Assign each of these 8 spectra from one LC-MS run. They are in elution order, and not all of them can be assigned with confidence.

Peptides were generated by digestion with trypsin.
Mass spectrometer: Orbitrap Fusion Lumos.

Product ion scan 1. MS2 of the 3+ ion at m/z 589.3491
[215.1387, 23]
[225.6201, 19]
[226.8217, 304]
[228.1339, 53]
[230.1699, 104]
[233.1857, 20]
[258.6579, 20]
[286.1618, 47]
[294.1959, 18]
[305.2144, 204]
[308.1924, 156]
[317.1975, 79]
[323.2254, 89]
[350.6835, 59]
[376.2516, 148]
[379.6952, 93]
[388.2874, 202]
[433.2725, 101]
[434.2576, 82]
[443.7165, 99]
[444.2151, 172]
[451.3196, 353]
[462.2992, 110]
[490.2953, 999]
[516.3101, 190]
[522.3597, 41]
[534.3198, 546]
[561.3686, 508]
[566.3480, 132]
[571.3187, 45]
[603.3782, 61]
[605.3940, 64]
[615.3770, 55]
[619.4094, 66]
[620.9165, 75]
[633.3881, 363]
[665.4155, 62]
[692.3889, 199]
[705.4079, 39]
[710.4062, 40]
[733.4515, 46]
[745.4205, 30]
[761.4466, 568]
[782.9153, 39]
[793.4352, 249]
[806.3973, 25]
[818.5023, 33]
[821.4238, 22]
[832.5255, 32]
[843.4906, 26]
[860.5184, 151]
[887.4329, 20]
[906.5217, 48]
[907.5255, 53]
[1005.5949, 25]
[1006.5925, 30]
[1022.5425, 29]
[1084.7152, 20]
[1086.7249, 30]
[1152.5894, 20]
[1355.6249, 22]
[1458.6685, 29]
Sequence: [+304.2071]-GATVQVIT[-18.0106]GSDK[+304.2071]
Reliability: 0.55
Alternative assignments: [+304.2071]-GATVQVITGS[-18.0106]DK[+304.2071], probability 0.35
Localization is not certain.
Peak identities (first sequence):
m/z 761.4466: b5
m/z 534.3198: b3
m/z 633.3881: b4
m/z 451.3196: y1
m/z 793.4352: y5
m/z 305.2144: cleaved tag
m/z 692.3889: y4-H2O
m/z 516.3101: b3-H2O
m/z 860.5184: b6
m/z 566.3480: y2
m/z 433.2725: b2
m/z 605.3940: a4
m/z 615.3770: b4-H2O
m/z 907.5255: y6 isotope
m/z 228.1339: int. VQ
m/z 906.5217: y6
m/z 733.4515: a5
m/z 710.4062: y4
m/z 832.5255: a6
m/z 1006.5925: y7 isotope
m/z 843.4906: b6-NH3
m/z 1005.5949: y7

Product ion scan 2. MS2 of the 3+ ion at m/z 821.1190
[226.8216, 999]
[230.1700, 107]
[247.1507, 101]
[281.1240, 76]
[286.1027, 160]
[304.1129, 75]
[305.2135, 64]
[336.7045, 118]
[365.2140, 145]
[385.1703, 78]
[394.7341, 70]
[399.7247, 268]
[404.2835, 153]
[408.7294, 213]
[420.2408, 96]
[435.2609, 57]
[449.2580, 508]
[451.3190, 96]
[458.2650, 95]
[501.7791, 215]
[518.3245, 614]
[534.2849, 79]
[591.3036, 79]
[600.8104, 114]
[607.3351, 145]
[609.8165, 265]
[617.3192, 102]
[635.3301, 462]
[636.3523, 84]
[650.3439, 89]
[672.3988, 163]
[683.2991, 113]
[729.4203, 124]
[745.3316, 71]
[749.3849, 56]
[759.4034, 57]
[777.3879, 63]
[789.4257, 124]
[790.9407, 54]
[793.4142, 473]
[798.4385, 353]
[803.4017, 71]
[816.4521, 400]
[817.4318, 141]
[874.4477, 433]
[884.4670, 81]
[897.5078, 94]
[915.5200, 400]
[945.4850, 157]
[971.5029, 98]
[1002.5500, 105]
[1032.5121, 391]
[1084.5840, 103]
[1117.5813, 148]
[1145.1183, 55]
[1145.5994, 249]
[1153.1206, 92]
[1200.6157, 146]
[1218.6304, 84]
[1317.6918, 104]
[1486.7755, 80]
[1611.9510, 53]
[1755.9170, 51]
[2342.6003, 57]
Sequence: [+304.2071]-VNSPGGSVTASEVIRAELAAAR picked at isotope +2
Reliability: 0.35
Alternative assignments: [+304.2071]-VNSPGGVSTASEVIRAELAAAR picked at isotope +2, probability 0.10
The peaks leave doubt about the order of one residue pair.
Peak identities (first sequence):
m/z 518.3245: b2
m/z 915.5200: b16++
m/z 816.4521: b6
m/z 798.4385: b6-H2O
m/z 404.2835: b1
m/z 729.4203: y14++
m/z 1002.5500: b8
m/z 971.5029: y20++
m/z 420.2408: y8-H2O++
m/z 305.2135: cleaved tag

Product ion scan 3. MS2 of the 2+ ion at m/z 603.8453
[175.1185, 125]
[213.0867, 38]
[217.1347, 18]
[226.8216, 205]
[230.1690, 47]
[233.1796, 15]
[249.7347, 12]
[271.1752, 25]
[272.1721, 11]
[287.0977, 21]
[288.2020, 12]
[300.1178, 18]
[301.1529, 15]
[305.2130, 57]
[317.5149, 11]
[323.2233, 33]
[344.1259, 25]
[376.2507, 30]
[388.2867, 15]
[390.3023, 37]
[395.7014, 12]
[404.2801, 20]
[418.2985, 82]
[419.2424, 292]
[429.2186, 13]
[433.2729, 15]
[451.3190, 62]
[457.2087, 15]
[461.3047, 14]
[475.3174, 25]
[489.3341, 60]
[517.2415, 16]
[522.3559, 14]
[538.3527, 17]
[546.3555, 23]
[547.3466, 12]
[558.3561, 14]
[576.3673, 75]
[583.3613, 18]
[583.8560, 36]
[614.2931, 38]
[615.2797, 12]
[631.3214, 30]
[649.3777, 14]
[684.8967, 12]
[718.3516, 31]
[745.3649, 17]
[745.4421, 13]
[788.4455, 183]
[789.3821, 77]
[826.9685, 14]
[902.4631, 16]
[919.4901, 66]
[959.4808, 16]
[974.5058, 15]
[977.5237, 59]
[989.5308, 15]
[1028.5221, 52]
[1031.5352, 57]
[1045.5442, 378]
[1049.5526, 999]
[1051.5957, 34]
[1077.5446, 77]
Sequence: [+304.2071]-LASPDMIR
Reliability: 0.99
Peak identities:
m/z 419.2424: y3
m/z 788.4455: b5
m/z 175.1185: y1
m/z 418.2985: b1
m/z 576.3673: b3
m/z 919.4901: b6
m/z 489.3341: b2
m/z 305.2130: cleaved tag
m/z 614.2931: y5-NH3
m/z 390.3023: a1
m/z 718.3516: y6
m/z 631.3214: y5
m/z 344.1259: int. PDM
m/z 271.1752: y2-NH3
m/z 300.1178: int. SPD
m/z 517.2415: y4-NH3
m/z 457.2087: int. PDMI
m/z 558.3561: b3-H2O
m/z 288.2020: y2

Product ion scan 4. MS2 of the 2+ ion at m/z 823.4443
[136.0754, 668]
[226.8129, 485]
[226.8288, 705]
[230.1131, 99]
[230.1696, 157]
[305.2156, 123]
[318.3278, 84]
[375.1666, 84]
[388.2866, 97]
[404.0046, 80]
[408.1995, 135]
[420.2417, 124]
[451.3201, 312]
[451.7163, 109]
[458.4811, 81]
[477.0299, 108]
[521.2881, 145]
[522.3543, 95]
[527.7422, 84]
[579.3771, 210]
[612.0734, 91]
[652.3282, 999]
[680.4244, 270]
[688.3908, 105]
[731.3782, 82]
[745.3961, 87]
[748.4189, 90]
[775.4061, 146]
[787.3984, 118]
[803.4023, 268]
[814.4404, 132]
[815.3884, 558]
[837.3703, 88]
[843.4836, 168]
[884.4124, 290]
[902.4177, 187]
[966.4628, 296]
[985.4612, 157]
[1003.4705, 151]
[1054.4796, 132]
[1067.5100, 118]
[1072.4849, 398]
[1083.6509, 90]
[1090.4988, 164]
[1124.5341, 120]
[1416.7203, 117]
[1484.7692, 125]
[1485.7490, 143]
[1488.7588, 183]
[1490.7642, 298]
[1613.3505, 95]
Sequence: [+304.2071]-DNT[-18.0106]WYTGAK[+304.2071]
Reliability: 0.85
Peak identities:
m/z 136.0754: Y immonium
m/z 451.3201: y1
m/z 966.4628: b5
m/z 680.4244: y4
m/z 803.4023: b4
m/z 579.3771: y3
m/z 843.4836: y5
m/z 775.4061: a4
m/z 814.4404: parent-H2O++
m/z 420.2417: b1
m/z 305.2156: cleaved tag
m/z 1124.5341: b7
m/z 1067.5100: b6
m/z 230.1131: int. TGA
m/z 522.3543: y2

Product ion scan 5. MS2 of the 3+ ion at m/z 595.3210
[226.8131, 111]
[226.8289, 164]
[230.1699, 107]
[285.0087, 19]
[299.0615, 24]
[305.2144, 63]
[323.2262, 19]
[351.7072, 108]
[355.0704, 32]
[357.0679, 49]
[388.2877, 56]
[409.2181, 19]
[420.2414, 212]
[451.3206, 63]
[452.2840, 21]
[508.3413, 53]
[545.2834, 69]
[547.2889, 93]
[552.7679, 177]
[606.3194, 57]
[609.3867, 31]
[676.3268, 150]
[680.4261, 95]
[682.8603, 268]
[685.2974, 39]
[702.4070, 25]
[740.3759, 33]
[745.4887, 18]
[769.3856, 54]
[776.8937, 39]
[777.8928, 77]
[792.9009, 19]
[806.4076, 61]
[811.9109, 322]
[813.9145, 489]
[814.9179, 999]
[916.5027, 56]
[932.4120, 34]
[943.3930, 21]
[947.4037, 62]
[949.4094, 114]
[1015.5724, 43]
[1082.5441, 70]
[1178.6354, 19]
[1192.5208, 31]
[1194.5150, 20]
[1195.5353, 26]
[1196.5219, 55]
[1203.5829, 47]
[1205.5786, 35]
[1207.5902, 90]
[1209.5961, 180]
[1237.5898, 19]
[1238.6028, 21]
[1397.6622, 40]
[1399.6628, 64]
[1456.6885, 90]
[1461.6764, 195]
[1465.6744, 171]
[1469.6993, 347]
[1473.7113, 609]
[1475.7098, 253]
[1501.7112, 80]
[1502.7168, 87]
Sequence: none found

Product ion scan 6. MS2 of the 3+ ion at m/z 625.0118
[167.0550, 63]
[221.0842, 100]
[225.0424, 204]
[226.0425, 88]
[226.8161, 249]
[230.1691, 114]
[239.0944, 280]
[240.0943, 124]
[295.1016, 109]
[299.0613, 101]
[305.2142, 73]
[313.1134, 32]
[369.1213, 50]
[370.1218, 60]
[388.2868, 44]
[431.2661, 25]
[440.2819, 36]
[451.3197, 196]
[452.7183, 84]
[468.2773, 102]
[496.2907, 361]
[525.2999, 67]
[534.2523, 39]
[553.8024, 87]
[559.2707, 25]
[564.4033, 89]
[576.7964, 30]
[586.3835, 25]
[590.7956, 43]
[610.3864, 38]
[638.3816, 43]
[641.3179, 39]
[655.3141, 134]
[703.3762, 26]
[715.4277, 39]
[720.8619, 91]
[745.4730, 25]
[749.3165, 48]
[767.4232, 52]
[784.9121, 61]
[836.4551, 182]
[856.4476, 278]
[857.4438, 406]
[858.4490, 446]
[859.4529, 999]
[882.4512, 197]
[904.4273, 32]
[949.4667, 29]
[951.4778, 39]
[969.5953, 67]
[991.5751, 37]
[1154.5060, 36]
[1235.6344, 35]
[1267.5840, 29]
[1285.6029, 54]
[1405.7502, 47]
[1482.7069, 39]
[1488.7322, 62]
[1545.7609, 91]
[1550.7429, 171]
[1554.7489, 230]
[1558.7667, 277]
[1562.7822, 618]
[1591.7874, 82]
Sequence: no confident match

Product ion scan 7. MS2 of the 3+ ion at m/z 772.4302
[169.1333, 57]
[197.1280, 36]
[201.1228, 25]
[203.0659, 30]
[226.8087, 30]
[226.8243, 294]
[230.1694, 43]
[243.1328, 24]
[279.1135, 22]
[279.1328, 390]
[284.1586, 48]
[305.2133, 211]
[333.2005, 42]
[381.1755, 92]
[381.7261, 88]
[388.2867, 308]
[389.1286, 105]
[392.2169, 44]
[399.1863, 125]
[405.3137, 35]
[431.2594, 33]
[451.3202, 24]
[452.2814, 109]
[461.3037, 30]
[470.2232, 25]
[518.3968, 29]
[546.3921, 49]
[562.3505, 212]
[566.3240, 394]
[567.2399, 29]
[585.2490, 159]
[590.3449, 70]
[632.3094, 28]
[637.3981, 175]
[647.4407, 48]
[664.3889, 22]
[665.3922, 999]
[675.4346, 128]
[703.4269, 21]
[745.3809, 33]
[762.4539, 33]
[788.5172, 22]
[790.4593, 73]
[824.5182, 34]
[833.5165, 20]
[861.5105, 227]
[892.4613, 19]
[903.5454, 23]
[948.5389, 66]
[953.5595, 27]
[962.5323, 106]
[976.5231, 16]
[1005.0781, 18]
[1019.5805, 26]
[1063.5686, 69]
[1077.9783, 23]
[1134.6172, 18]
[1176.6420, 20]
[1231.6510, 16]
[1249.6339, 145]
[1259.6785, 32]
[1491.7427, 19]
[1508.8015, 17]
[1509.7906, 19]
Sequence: [+304.2071]-FNVPVSDADIEK[+304.2071]LPY
Reliability: 0.99
Peak identities:
m/z 665.3922: b3
m/z 566.3240: b2
m/z 279.1328: y2
m/z 861.5105: b5
m/z 562.3505: int. EK[+304.2071]
m/z 305.2133: cleaved tag
m/z 637.3981: a3
m/z 585.2490: int. PVSDAD
m/z 1249.6339: b9
m/z 675.4346: int. IEK[+304.2071]
m/z 399.1863: int. PVSD
m/z 452.2814: b1
m/z 962.5323: b12++
m/z 389.1286: int. SDAD
m/z 790.4593: int. DIEK[+304.2071]
m/z 1063.5686: b7
m/z 948.5389: b6
m/z 169.1333: int. VP-CO
m/z 546.3921: int. K[+304.2071]L
m/z 284.1586: int. PVS
m/z 392.2169: y3
m/z 197.1280: int. VP
m/z 824.5182: y4
m/z 203.0659: int. SD
m/z 518.3968: int. K[+304.2071]L-CO
m/z 953.5595: y5
m/z 470.2232: int. PVSDA
m/z 243.1328: int. IE
m/z 788.5172: int. IEK[+304.2071]L
m/z 833.5165: a5
m/z 1134.6172: b8

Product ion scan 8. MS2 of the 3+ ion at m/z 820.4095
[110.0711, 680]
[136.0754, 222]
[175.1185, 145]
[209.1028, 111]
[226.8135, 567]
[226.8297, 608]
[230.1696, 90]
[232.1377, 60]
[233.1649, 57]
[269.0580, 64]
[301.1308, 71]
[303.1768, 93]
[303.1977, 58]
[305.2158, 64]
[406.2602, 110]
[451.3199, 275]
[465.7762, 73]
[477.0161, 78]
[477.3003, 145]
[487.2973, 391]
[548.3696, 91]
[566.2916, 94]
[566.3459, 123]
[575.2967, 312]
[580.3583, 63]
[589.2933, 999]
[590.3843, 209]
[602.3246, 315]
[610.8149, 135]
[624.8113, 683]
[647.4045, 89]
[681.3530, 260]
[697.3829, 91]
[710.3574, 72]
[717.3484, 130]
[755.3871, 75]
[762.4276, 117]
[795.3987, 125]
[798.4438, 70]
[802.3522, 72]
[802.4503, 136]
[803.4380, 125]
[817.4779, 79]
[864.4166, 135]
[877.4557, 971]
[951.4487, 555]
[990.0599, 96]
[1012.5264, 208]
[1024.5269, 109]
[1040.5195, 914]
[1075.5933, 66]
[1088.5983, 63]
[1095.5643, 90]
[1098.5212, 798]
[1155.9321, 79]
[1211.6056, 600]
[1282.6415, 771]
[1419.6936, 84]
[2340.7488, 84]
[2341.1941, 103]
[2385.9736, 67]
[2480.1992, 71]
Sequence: [+304.2071]-TALGN[+0.9840]DYHALFSFDDALAGR
Reliability: 0.99
Peak identities:
m/z 589.2933: b8++
m/z 877.4557: b6
m/z 1040.5195: b7
m/z 1098.5212: y10
m/z 1282.6415: y12
m/z 624.8113: b9++
m/z 110.0711: H immonium
m/z 1211.6056: y11
m/z 951.4487: y9
m/z 487.2973: y5
m/z 602.3246: y6
m/z 681.3530: b10++
m/z 136.0754: Y immonium
m/z 590.3843: b3
m/z 1012.5264: a7
m/z 477.3003: b2
m/z 175.1185: y1
m/z 864.4166: y8
m/z 717.3484: y7
m/z 762.4276: b5
m/z 209.1028: int. HA
m/z 406.2602: b1
m/z 303.1768: y3
m/z 647.4045: b4
m/z 1419.6936: y13
m/z 710.3574: y13++
m/z 301.1308: int. YH
m/z 305.2158: cleaved tag
m/z 232.1377: y2